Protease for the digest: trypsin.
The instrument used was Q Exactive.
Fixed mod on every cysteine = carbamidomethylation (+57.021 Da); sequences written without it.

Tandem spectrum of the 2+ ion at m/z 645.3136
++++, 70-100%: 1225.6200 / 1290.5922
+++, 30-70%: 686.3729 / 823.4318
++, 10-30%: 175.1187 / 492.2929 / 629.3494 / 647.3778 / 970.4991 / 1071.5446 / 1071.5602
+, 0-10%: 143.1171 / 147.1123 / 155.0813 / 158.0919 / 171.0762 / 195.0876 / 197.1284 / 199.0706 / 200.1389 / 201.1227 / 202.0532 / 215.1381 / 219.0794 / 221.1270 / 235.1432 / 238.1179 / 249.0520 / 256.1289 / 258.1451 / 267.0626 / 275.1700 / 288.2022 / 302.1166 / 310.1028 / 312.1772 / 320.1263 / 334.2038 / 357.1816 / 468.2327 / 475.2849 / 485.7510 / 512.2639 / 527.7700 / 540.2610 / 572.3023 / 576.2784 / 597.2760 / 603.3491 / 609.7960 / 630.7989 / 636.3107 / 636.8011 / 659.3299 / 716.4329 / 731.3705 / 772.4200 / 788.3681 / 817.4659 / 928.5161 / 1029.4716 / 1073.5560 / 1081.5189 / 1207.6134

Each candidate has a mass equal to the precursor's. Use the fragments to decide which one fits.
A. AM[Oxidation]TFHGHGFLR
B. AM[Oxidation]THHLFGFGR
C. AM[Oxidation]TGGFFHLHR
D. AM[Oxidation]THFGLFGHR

Choose A, AM[Oxidation]TFHGHGFLR. The counts of b and y ions that match are 12 for A, 7 for B, 8 for C and 10 for D.

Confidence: 0.99
Matched peaks: 175.1187 -> y1 | 288.2022 -> y2 | 492.2929 -> y4 | 629.3494 -> y5 | 686.3729 -> y6 | 823.4318 -> y7 | 970.4991 -> y8 | 485.7510 -> y8++ | 1071.5446 -> y9 | 609.7960 -> y10++ | 219.0794 -> b2 | 320.1263 -> b3 | 158.0919 -> y1-NH3 | 155.0813 -> b2-CH4SO | 256.1289 -> b3-CH4SO | 302.1166 -> b3-H2O | 597.2760 -> b6-CH4SO | 636.3107 -> prec-H2O++ | 636.8011 -> prec-NH3++ | 195.0876 -> int(HG)